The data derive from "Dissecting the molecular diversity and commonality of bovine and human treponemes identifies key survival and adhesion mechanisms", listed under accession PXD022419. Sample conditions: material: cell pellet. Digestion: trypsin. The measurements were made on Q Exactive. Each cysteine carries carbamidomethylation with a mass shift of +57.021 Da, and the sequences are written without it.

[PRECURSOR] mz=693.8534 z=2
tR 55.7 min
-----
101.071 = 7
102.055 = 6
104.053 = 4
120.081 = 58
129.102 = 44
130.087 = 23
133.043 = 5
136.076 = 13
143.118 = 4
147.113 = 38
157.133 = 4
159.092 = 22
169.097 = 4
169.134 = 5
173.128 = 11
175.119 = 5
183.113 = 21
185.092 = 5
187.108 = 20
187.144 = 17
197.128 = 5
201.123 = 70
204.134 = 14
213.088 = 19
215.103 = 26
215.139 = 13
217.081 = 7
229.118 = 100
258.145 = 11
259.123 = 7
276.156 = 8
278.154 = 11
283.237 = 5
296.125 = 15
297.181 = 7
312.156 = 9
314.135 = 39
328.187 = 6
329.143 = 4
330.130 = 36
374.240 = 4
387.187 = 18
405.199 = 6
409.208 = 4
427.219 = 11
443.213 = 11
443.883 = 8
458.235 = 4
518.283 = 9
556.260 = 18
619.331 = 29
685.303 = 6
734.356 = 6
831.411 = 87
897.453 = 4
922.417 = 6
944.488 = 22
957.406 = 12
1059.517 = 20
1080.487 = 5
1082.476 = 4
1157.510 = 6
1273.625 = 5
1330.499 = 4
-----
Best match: IDVDLPDTLEEK
Confidence in the match: 99%
Formula: C60H99N13O24
Calculated monoisotopic mass: 1385.6926 Da
Precursor mass error: -0.2 ppm
Explained intensity: 73%
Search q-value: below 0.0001
Observed mass: 1385.692 Da
Residues whose order the peaks leave open: none
Matched peaks:
229.118  b2
831.411  y7
201.123  a2
129.102  y1-H2O
314.135  internal PDT
147.113  y1
330.130  internal DVD
619.331  y5
215.103  internal DV
130.087  y1-NH3
944.488  y8
1059.517  y9
187.108  internal DV-CO
213.088  internal PD
556.260  internal PDTLE
387.187  y3-H2O
187.144  internal TL-CO
296.125  internal PDT-H2O
215.139  internal TL
443.213  b4
427.219  internal LPDT
258.145  y2-H2O
518.283  y4
276.156  y2
217.081  internal DT
685.303  internal PDTLEE
328.187  b3
405.199  y3
734.356  y6
102.055  imm(E)
197.128  internal TL-H2O
1273.625  y11
185.092  internal PD-CO